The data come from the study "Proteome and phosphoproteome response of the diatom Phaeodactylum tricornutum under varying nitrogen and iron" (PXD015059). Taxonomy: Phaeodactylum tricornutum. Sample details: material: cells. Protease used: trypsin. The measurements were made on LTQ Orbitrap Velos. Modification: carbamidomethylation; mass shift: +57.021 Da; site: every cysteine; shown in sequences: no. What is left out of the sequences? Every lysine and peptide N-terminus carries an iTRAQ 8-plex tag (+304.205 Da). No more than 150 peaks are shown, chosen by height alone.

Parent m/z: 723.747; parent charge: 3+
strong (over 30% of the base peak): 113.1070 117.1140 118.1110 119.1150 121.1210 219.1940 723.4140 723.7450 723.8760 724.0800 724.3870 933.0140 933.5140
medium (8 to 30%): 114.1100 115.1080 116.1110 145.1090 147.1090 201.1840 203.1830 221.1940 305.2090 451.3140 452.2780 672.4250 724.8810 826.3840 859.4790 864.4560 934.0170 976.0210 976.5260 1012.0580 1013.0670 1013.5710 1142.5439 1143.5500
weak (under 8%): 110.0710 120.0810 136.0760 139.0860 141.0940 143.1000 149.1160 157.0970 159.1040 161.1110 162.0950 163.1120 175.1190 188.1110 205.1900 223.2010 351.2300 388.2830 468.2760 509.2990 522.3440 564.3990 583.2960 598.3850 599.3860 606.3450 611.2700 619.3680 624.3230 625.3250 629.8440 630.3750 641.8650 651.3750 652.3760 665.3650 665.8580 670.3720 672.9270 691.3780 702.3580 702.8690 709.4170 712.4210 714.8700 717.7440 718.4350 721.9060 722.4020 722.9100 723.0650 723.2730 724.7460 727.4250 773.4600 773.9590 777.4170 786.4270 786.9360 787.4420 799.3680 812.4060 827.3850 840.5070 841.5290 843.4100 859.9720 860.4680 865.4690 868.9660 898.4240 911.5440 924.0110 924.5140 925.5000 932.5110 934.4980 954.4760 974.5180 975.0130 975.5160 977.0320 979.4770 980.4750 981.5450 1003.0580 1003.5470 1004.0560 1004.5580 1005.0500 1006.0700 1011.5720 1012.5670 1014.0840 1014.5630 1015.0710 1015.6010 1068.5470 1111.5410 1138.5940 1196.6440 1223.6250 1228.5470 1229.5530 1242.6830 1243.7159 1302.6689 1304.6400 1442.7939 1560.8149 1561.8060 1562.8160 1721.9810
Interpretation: FGDSDKALEFK
How sure: 0.99
Alternatives: -
Molecular formula: C78[13C]21H157N22[15N]3O28 | Monoisotopic mass: 2168.2245 Da | Share of listed intensity explained: 44%
Fragment ions: 451.3140: y1 | 598.3850: y2 | 727.4250: y3 | 840.5070: y4 | 911.5440: y5 | 672.4250: y6^2 | 773.4600: y8^2 | 859.4790: y10^2 | 452.2780: b1 | 509.2990: b2 | 624.3230: b3 | 826.3840: b5 | 629.8440: b6^2 | 665.3650: b7^2 | 1442.7939: b8 | 721.9060: b8^2 | 786.4270: b9^2 | 709.4170: y3-18 | 777.4170: b9-18^2 | 717.7440: precursor-18^3 | 723.7450: precursor^3 | 619.3680: internal-DKA | 305.2090: whole tag | 113.1070: reporter ion | 114.1100: reporter ion | 115.1080: reporter ion | 116.1110: reporter ion | 117.1140: reporter ion | 118.1110: reporter ion | 119.1150: reporter ion | 121.1210: reporter ion | 599.3860: y2+i | 625.3250: b3+i | 672.9270: y6^2+i | 722.4020: b8^2+i | 724.0800: precursor^3+i | 773.9590: y8^2+i | 786.9360: b9^2+i | 787.4420: b9^2+2i | 827.3850: b5+i